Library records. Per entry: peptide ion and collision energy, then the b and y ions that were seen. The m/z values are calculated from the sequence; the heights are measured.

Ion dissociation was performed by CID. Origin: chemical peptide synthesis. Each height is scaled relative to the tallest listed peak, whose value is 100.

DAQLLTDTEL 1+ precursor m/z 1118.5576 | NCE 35
428.214  2 = b4
541.298  11 = b5
642.346  8 = b6
691.351  4 = y6
757.373  8 = b7
804.435  8 = y7
858.420  31 = b8
932.494  2 = y8
987.463  100 = b9

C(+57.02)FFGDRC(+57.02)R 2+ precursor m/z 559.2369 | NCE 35
175.119  11 = y1
303.642  3 = y4^2
308.106  32 = b2
332.153  11 = y5^2
335.150  29 = y2
392.166  3 = b6^2
405.687  13 = y6^2
455.175  36 = b3
472.181  5 = b7^2
479.222  12 = y7^2
491.251  100 = y3
512.196  5 = b4
606.278  3 = y4
627.223  46 = b5
663.299  6 = y5
783.324  10 = b6
810.368  5 = y6
943.355  13 = b7

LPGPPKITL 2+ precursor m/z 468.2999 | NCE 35
211.144  7 = b2
233.150  6 = y2
268.166  3 = b3
334.721  4 = y6^2
346.234  3 = y3
363.231  11 = y7^2
402.753  15 = b8^2
411.758  100 = y8^2
571.381  11 = y5
590.366  3 = b6
668.434  7 = y6
703.450  7 = b7
725.456  26 = y7
804.498  9 = b8
822.508  5 = y8

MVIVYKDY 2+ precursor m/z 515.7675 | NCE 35
182.081  6 = y1
231.116  43 = b2
297.108  7 = y2
344.200  22 = b3
400.713  14 = y6^2
425.203  9 = y3
443.269  15 = b4
450.247  1 = y7^2
588.266  32 = y4
606.332  6 = b5
687.335  38 = y5
734.427  5 = b6
800.419  100 = y6
849.454  10 = b7
899.487  4 = y7

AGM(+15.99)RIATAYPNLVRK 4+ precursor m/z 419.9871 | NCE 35
129.066  4 = b2
216.605  2 = b4^2
258.187  3 = y4^2
273.147  12 = b5^2
297.180  1 = y7^3
303.214  3 = y2
308.665  28 = b6^2
315.208  1 = y5^2
320.859  3 = y8^3
354.542  7 = y9^3
359.189  5 = b7^2
363.735  25 = y6^2
378.221  3 = y10^3
394.708  4 = b8^2
402.282  15 = y3
432.202  6 = b4
445.266  26 = y7^2
467.949  17 = y12^3
476.239  3 = b9^2
480.785  38 = y8^2
510.945  83 = b14^3
515.366  12 = y4
516.961  90 = y13^3
524.766  3 = b10^2
531.309  100 = y9^2
535.968  89 = y14^3
545.286  6 = b5
566.827  45 = y10^2
581.787  3 = b11^2
616.324  6 = b6
623.369  1 = y11^2
629.409  5 = y5
726.462  9 = y6
788.408  1 = b8
951.472  1 = b9

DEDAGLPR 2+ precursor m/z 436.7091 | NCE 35
175.119  8 = y1
245.077  52 = b2
257.161  2 = y5^2
272.172  60 = y2
314.674  5 = y6^2
360.104  45 = b3
379.196  7 = y7^2
385.256  17 = y3
431.141  13 = b4
442.277  58 = y4
488.162  13 = b5
513.314  35 = y5
601.246  34 = b6
628.341  100 = y6
698.299  4 = b7

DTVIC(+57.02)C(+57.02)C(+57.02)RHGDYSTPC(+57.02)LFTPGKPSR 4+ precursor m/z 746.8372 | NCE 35
244.153  1 = y4^2
272.664  2 = y5^2
316.150  4 = b3
321.190  15 = y6^2
359.204  10 = y3
371.714  8 = y7^2
429.234  2 = b4
445.248  4 = y8^2
458.850  3 = b11^3
483.250  1 = y13^3
487.299  3 = y4
501.790  3 = y9^2
513.204  2 = b12^3
537.605  2 = y14^3
542.215  1 = b13^3
544.320  12 = y5
575.947  3 = y15^3
581.805  3 = y10^2
589.265  5 = b5
594.954  3 = y16^3
601.747  8 = b9^2
608.248  4 = b15^3
630.332  20 = y11^2
640.640  8 = y17^3
641.373  100 = y6
680.856  9 = y12^2
687.771  13 = b11^2
692.674  8 = y18^3
699.287  14 = b17^3
724.372  18 = y13^2
742.421  2 = y7
769.303  7 = b12^2
781.992  20 = b19^3
799.361  6 = y20^3
805.903  11 = y14^2
812.819  3 = b13^2
814.343  3 = b20^3
852.705  38 = y21^3
863.417  33 = y15^2
876.048  4 = b22^3
889.489  16 = y8
890.400  44 = y22^3
891.928  23 = y16^2
908.399  3 = b23^3
909.326  4 = b7
911.869  3 = b15^2
923.422  11 = y23^3
937.410  3 = b24^3
957.105  5 = y24^3
960.457  6 = y17^2
991.884  36 = b16^2
1002.573  7 = y9
1038.508  2 = y18^2
1048.426  48 = b17^2
1065.427  4 = b8
1121.960  13 = b18^2
1162.604  1 = y10
1172.484  11 = b19^2
1202.486  1 = b9
1249.521  1 = b21^2
1259.656  3 = y11

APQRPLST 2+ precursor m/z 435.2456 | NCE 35
169.097  6 = b2
207.098  7 = y2
297.156  2 = b3
320.182  2 = y3
332.200  3 = b6^2
351.201  5 = y6^2
375.716  39 = b7^2
399.727  100 = y7^2
417.234  72 = y4
453.257  17 = b4
573.336  14 = y5
663.394  19 = b6
701.394  23 = y6
750.426  9 = b7
798.447  2 = y7

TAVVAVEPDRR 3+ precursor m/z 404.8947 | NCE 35
173.092  11 = b2
272.160  7 = b3
331.220  3 = y2
371.229  2 = b4
386.209  3 = y6^2
421.728  16 = y7^2
471.262  42 = y8^2
520.796  100 = y9^2
556.315  5 = y10^2